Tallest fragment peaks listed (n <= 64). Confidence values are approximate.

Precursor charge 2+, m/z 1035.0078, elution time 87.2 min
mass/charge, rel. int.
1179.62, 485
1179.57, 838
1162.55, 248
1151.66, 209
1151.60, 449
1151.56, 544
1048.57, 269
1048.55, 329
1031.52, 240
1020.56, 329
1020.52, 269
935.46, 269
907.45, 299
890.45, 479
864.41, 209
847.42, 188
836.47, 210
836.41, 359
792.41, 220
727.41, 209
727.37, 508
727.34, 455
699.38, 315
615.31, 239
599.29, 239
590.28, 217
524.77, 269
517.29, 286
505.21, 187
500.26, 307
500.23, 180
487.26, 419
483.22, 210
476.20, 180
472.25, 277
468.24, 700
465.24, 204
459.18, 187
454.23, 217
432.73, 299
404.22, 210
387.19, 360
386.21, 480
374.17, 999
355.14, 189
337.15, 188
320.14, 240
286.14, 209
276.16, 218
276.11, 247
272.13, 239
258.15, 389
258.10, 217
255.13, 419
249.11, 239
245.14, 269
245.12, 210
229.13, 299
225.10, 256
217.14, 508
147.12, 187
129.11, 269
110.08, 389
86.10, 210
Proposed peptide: DRVEVQHALMPFELQEK
Confidence: near certain
PTMs: none; Molecular formula: C91H145N25O28S; Monoisotopic mass: 2068.0412 Da; Precursor error: -19.4 ppm; Bonds covered: 11 of 16; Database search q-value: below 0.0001; Precursor neutral mass: 2068.001 Da; Order not fixed by the main ion series: D1-R2, V3-E4, P11-E13, E16-K17
Peaks accounted for:
ion	m/z
y2-18	258.15
b2	272.13
y2	276.16
QHA internal	337.15
PFE internal	374.17
y3-18	386.21
y3-17	387.19
y3	404.22
b8^2+	468.24
a4	472.25
b4-17	483.22
PFEL internal	487.26
ELQE internal	500.23
b4	500.26
MPFE internal	505.21
y4	517.29
b9^2+	524.77
b10^2+	590.28
b5	599.29
PFELQ internal	615.31
a6	699.38
y12-17^2+	727.34
b6	727.37
b7-17	847.42
b7	864.41
y7	890.45
b8	935.46
a9	1020.56
b9-17	1031.52
b9	1048.55
a10	1151.60
b10-17	1162.55
b10	1179.62

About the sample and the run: Conditions of this sample: organism: Helicobacter pylori. The proteins underwent trypsin digestion.